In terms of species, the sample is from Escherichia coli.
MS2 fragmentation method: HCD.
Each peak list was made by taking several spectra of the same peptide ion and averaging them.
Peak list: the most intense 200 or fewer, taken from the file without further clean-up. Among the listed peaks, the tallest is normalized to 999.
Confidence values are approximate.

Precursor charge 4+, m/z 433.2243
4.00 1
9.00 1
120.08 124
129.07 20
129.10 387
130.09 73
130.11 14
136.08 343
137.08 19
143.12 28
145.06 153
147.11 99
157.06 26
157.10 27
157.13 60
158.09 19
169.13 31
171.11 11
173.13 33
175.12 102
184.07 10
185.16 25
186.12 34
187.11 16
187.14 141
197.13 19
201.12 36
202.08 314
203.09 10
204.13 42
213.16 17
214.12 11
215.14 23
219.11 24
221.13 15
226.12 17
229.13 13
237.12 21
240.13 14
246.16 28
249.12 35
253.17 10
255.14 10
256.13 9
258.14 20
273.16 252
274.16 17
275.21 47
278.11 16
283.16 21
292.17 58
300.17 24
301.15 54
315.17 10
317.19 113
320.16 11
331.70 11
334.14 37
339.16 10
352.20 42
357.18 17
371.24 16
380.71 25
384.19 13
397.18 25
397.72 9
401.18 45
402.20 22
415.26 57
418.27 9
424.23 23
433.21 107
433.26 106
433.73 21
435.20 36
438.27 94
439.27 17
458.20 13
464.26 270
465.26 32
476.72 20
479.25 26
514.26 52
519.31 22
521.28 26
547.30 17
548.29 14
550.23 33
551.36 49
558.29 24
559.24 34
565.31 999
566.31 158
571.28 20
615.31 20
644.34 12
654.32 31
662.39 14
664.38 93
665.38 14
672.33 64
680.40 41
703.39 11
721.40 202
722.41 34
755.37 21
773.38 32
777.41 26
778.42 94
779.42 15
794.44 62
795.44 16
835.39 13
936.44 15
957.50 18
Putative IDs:
1) TLREN[+0.9840]GTYNEIYKK, firm, 99%
PTMs: deamidation on N5
Formula: C76H120N20O26
Calculated monoisotopic mass: 1728.8683 Da
Intensity explained: 30%
Backbone bonds with an ion: 11 of 13
Protein: Glutamine-binding periplasmic protein (glnH, P0AEQ3)
Residues the ladder does not order: T1-L2, E4-N5
Identified fragments:
mz,ion
129.10,y1-H2O
136.08,immonium Y
187.14,a2
147.11,y1
438.27,y3
130.09,y1-NH3
672.33,b6
794.44,y6
514.26,int. LREN[+0.9840]
551.36,y4
275.21,y2
401.18,int. REN[+0.9840]
680.40,y5
186.12,b3 2+
773.38,b7
654.32,b6-H2O
777.41,y6-NH3
479.25,y7 2+
558.29,y9 2+
215.14,b2
755.37,b7-H2O
615.31,b5
137.08,immonium Y M+1
197.13,b2-H2O
957.50,y7
357.18,int. NEI
439.27,y3 M+1
371.24,b3
795.44,y6 M+1
936.44,b8
130.11,y1-H2O M+1
662.39,y5-H2O
458.20,int. REN[+0.9840]G
644.34,a6
331.70,y5-H2O 2+
339.16,int. NEI-H2O
397.72,y6 2+